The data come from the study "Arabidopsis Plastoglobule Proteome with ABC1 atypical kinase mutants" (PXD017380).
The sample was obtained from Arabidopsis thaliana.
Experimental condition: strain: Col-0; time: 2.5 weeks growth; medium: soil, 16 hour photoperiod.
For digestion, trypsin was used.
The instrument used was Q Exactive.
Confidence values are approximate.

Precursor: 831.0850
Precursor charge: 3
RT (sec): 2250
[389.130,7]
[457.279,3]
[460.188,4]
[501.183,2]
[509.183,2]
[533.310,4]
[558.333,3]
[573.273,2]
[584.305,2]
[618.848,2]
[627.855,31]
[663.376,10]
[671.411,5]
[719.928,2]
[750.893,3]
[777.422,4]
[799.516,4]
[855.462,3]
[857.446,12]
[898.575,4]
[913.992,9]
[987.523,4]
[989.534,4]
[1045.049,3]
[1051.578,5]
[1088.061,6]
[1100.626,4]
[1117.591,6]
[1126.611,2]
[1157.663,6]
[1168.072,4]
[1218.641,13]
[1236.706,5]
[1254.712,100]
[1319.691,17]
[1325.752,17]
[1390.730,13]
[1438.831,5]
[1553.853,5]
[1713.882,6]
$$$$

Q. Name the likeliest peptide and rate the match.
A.
  GVC[+57.0215]SNFLC[+57.0215]DLAPGSDVKLTGPVGK (0.99)

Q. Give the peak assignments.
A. [(457.279, "y5"), (460.188, "internal-C[+57.0215]DLA"), (501.183, "b5-NH3"), (509.183, "internal-C[+57.0215]SNF"), (558.333, "y6"), (584.305, "internal-PGSDVK"), (618.848, "y13-H2O++"), (627.855, "y13++"), (663.376, "y14++"), (671.411, "y7"), (719.928, "y15++"), (777.422, "y16++"), (799.516, "y8"), (857.446, "y17++"), (898.575, "y9"), (913.992, "y18++"), (987.523, "y19++"), (1088.061, "y21++"), (1100.626, "y11"), (1157.663, "y12"), (1168.072, "y22++"), (1236.706, "y13-H2O"), (1254.712, "y13"), (1325.752, "y14"), (1438.831, "y15"), (1553.853, "y16"), (1713.882, "y17")]
Probably mixed in: AAQATTQDDLLTWVK, charge 2, m/z 830.93; its peaks: y4 533.310, y8 989.534, y9 1117.591, y10 1218.641, y11 1319.691, y12 1390.730